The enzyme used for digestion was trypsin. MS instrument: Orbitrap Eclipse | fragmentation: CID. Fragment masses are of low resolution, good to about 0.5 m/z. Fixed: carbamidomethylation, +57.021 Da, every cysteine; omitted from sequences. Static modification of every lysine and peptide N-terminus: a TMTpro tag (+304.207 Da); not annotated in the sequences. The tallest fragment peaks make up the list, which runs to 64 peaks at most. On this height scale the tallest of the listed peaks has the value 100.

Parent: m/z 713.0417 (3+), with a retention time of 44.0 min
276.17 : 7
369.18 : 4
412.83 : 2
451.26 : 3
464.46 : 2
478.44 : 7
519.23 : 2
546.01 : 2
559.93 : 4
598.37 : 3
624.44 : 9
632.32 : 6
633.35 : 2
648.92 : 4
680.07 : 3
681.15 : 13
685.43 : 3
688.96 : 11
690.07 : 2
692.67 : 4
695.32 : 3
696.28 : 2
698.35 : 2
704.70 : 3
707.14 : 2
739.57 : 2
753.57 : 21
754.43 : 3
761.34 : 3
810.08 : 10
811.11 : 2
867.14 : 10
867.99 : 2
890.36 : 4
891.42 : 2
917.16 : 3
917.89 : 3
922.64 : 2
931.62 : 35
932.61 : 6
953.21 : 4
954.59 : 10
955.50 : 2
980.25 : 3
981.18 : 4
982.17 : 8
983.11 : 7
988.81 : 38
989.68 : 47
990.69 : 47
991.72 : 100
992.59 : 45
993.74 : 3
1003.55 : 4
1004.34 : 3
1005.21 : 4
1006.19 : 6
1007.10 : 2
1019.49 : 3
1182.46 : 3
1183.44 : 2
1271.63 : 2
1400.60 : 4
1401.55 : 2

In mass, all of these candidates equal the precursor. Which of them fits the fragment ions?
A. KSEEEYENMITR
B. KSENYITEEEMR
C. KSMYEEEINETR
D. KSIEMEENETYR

Option: C; peptide: KSMYEEEINETR. Matched ions (b and y): 7 for A, 5 for B, 20 for C and 5 for D.

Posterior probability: 0.99
Matched peaks: 276.17: y2 | 412.83: b2^2 | 478.44: b3^2 | 519.23: y4 | 559.93: b4^2 | 624.44: b5^2 | 632.32: y5 | 633.35: y5 isotope | 688.96: b6^2 | 753.57: b7^2 | 761.34: y6 | 810.08: b8^2 | 867.14: b9^2 | 890.36: y7 | 891.42: y7 isotope | 931.62: b10^2 | 982.17: b11^2 | 1019.49: y8 | 1182.46: y9 | 1183.44: y9 isotope | 1400.60: y11 | 1401.55: y11 isotope